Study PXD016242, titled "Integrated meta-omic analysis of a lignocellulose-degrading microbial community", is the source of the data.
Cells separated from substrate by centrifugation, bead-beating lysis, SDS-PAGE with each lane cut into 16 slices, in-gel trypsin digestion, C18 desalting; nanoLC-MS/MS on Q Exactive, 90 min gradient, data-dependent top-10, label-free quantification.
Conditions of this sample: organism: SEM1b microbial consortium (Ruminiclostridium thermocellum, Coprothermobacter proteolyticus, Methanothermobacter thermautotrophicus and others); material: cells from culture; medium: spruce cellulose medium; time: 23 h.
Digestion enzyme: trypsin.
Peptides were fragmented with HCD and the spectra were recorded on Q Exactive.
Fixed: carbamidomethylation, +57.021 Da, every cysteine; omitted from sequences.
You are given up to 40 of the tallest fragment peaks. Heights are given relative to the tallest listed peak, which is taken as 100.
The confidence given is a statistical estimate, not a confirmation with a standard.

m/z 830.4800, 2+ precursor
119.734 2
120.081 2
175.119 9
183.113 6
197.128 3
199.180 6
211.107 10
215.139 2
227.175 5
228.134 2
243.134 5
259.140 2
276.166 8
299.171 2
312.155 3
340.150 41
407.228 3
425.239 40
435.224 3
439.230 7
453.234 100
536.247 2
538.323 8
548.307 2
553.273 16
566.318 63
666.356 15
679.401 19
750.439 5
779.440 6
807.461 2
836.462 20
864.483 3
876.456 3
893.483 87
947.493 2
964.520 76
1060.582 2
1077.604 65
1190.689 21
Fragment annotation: 175.119 = y1, 276.166 = y2, 439.230 = y3, 553.273 = y4, 666.356 = y5, 779.440 = y6, 836.462 = y7, 893.483 = y8, 964.520 = y9, 1077.604 = y10, 1190.689 = y11, 228.134 = b2, 259.140 = y2-NH3, 536.247 = y4-NH3, 876.456 = y8-NH3, 947.493 = y9-NH3, 1060.582 = y10-NH3, 211.107 = b2-NH3, 340.150 = b3-NH3, 453.234 = b4-NH3, 566.318 = b5-NH3, 679.401 = b6-NH3, 750.439 = b7-NH3, 807.461 = b8-NH3, 864.483 = b9-NH3, 199.180 = int. II-CO, 215.139 = int. EI-CO, 227.175 = int. II, 243.134 = int. EI, 299.171 = int. LAGG
ID: QVEIILAGGLLNYTR, 99%
Modified residues: none
Mass error: +6.0 ppm
Explained intensity: 90%
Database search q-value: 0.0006
Taxon: Acetivibrio thermocellus
Measured neutral mass: 1658.945 Da
Residues the ladder does not order: Q1-V2, E3-I4